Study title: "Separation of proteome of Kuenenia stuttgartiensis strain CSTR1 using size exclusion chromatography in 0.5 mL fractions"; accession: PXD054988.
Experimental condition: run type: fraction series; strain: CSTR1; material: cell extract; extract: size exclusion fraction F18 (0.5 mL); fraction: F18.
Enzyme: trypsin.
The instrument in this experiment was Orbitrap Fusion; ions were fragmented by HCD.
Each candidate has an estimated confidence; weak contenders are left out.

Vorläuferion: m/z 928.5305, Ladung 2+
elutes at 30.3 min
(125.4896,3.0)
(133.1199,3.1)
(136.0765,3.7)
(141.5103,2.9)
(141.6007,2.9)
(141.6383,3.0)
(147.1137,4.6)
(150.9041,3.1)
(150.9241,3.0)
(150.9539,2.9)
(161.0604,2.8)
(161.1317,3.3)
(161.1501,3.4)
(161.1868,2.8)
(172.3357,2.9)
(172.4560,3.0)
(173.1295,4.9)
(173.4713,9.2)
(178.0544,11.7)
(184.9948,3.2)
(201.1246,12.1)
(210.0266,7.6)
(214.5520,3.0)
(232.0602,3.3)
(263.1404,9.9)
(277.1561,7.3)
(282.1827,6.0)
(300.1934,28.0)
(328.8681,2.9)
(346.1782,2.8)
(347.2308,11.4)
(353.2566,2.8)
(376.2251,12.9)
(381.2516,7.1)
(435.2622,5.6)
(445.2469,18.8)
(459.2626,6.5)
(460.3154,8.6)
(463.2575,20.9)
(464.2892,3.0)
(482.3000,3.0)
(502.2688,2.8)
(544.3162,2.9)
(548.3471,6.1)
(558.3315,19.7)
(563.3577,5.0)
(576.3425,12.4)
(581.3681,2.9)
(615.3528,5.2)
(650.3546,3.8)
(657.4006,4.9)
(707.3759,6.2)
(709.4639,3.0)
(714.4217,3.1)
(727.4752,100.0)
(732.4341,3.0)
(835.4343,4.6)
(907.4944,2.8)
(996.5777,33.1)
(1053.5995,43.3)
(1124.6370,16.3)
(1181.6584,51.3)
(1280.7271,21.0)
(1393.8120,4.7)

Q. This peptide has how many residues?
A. Number of residues: 19.

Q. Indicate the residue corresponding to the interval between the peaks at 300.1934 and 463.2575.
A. The spacing comes out at 163.0641. That corresponds to tyrosine (Y), residue mass 163.0633.

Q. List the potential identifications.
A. SIVYLVGAGPGDPGLITVK
Est. probability: 0.99

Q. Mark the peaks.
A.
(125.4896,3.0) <none>
(133.1199,3.1) <none>
(136.0765,3.7) <Y immonium>
(141.5103,2.9) <none>
(141.6007,2.9) <none>
(141.6383,3.0) <none>
(147.1137,4.6) <y1+>
(150.9041,3.1) <none>
(150.9241,3.0) <none>
(150.9539,2.9) <none>
(161.0604,2.8) <none>
(161.1317,3.3) <none>
(161.1501,3.4) <none>
(161.1868,2.8) <none>
(172.3357,2.9) <none>
(172.4560,3.0) <none>
(173.1295,4.9) <a2+>
(173.4713,9.2) <none>
(178.0544,11.7) <none>
(184.9948,3.2) <none>
(201.1246,12.1) <b2+>
(210.0266,7.6) <none>
(214.5520,3.0) <none>
(232.0602,3.3) <none>
(263.1404,9.9) <VY internal>
(277.1561,7.3) <YL internal>
(282.1827,6.0) <b3-H2O+>
(300.1934,28.0) <b3+>
(328.8681,2.9) <none>
(346.1782,2.8) <none>
(347.2308,11.4) <y3+>
(353.2566,2.8) <none>
(376.2251,12.9) <IVY internal>
(381.2516,7.1) <PGLI internal>
(435.2622,5.6) <a4+>
(445.2469,18.8) <b4-H2O+>
(459.2626,6.5) <none>
(460.3154,8.6) <y4+>
(463.2575,20.9) <b4+>
(464.2892,3.0) <none>
(482.3000,3.0) <PGLIT internal>
(502.2688,2.8) <none>
(544.3162,2.9) <none>
(548.3471,6.1) <a5+>
(558.3315,19.7) <b5-H2O+>
(563.3577,5.0) <none>
(576.3425,12.4) <b5+>
(581.3681,2.9) <PGLITV internal>
(615.3528,5.2) <none>
(650.3546,3.8) <none>
(657.4006,4.9) <b6-H2O+>
(707.3759,6.2) <none>
(709.4639,3.0) <y7-H2O+>
(714.4217,3.1) <b7-H2O+>
(727.4752,100.0) <y7+>
(732.4341,3.0) <b7+>
(835.4343,4.6) <none>
(907.4944,2.8) <none>
(996.5777,33.1) <y10+>
(1053.5995,43.3) <y11+>
(1124.6370,16.3) <y12+>
(1181.6584,51.3) <y13+>
(1280.7271,21.0) <y14+>
(1393.8120,4.7) <y15+>

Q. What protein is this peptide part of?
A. uroporphyrinogen-III C-methyltransferase (cobA, Q1Q2H6, Kuenenia stuttgartiensis), residues 4 to 22 (other genes whose proteins hold it: 1).

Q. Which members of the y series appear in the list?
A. y1, y3, y4, y7, y10, y11, y12, y13, y14 and y15.

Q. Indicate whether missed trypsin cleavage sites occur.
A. Count: 0.